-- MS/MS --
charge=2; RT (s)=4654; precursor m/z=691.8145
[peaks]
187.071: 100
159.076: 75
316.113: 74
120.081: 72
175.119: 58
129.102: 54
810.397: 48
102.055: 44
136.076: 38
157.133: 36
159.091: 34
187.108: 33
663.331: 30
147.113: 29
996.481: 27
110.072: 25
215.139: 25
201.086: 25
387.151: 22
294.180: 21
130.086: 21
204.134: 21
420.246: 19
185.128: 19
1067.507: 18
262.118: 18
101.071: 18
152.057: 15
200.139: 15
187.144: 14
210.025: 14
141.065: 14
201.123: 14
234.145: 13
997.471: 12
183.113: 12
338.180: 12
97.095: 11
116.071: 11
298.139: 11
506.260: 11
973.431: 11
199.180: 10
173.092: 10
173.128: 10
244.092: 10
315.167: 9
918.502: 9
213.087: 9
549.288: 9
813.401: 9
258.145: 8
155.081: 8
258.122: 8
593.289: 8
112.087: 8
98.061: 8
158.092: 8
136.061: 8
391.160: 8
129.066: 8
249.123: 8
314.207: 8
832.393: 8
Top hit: DAEAWFNEK[Carboxymethyl]SK - fair
Precursor neutral mass: 1381.614 Da
Labelled peaks:
147.113 → y1
234.145 → y2
420.246 → y3
549.288 → y4
663.331 → y5
810.397 → y6
996.481 → y7
1067.507 → y8
187.071 → b2
316.113 → b3
387.151 → b4
129.102 → y1-18
130.086 → y1-17
159.076 → a2
173.092 → int AE-28
201.086 → int AE
244.092 → int NE
258.122 → int AW
262.118 → int FN
391.160 → int FNE
102.055 → E immonium
120.081 → F immonium
159.091 → W immonium

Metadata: Sample conditions: material: archaeological vase residue (pulverized pottery); extract: SDS digest with trypsin (S-Trap). Proteins were cut into peptides with trypsin. Spectra from Q Exactive Plus, fragmentation method HCD.